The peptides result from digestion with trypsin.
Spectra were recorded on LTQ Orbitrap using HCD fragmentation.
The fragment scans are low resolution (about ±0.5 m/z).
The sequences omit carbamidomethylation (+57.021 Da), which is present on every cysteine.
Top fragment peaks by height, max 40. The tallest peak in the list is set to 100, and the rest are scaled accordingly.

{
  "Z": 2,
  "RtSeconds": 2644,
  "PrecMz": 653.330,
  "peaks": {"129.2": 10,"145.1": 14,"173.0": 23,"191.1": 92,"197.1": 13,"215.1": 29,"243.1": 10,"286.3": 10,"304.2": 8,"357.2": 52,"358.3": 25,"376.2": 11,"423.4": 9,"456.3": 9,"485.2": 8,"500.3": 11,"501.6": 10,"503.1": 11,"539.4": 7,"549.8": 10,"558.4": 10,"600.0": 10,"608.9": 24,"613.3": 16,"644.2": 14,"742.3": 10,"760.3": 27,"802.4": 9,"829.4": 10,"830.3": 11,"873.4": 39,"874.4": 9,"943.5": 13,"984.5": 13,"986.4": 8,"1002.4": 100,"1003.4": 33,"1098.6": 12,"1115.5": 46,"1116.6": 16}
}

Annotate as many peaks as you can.
| m/z | ion |
|---|---|
| 145.1 | a_2 |
| 173.0 | b_2 |
| 191.1 | y_2 |
| 304.2 | y_3 |
| 357.2 | b_4-17 |
| 485.2 | b_5-18 |
| 503.1 | b_5 |
| 558.4 | b_10^2+ or y_10-18^2+ |
| 608.9 | b_11^2+ or y_11-18^2+ |
| 613.3 | b_6-18 |
| 644.2 | prec-18^2+ |
| 742.3 | b_7-18 |
| 760.3 | b_7 |
| 873.4 | b_8 |
| 874.4 | b_8 isotope |
| 984.5 | b_9-18 |
| 1002.4 | b_9 |
| 1003.4 | b_9 isotope |
| 1098.6 | b_10-17 |
| 1115.5 | b_10 |
| 1116.6 | b_10 isotope |

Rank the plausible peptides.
{"ATNSEKEIELTA": "99%"}